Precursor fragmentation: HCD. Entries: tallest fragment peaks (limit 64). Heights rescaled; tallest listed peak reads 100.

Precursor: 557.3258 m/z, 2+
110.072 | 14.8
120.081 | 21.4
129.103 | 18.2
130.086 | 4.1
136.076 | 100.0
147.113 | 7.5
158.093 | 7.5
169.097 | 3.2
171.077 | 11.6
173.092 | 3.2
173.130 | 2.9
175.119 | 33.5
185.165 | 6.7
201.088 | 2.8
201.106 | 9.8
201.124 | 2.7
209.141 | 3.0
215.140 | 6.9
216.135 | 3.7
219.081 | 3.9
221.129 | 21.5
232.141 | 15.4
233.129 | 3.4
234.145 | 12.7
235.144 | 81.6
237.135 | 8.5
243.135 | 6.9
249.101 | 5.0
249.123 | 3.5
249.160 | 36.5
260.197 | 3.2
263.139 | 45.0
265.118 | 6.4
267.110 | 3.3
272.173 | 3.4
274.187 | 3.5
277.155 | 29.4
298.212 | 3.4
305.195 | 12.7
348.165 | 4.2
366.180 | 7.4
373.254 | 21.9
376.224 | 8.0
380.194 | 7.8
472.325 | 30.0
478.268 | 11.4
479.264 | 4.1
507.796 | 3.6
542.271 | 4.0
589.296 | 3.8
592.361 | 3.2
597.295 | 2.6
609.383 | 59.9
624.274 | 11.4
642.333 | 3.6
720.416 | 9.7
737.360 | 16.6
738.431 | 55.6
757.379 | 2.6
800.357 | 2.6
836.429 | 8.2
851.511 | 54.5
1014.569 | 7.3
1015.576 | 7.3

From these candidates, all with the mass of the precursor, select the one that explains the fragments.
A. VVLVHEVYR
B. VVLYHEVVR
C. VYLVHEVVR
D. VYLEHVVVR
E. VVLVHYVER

Best fit: D
How many b and y ions match? 3 for A, 5 for B, 9 for C, 13 for D and 3 for E.

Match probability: 99%
Peak labels:
immonium H 110.072
immonium Y 136.076
y1-NH3 158.093
y1 175.119
int. HV-CO 209.141
int. LE-CO 215.140
a2 235.144
int. HV 237.135
int. LE 243.135
int. EH-H2O 249.101
int. YL-CO 249.160
b2 263.139
int. EH 267.110
y2 274.187
int. YL 277.155
int. VVV 298.212
y5++ 305.195
int. EHV-H2O 348.165
int. EHV 366.180
y3 373.254
b3 376.224
int. LEH 380.194
y4 472.325
int. LEHV 479.264
y8++ 507.796
y5-NH3 592.361
y5 609.383
b5 642.333
y6-H2O 720.416
y6 738.431
y7 851.511
y8 1014.569
y8 M+1 1015.576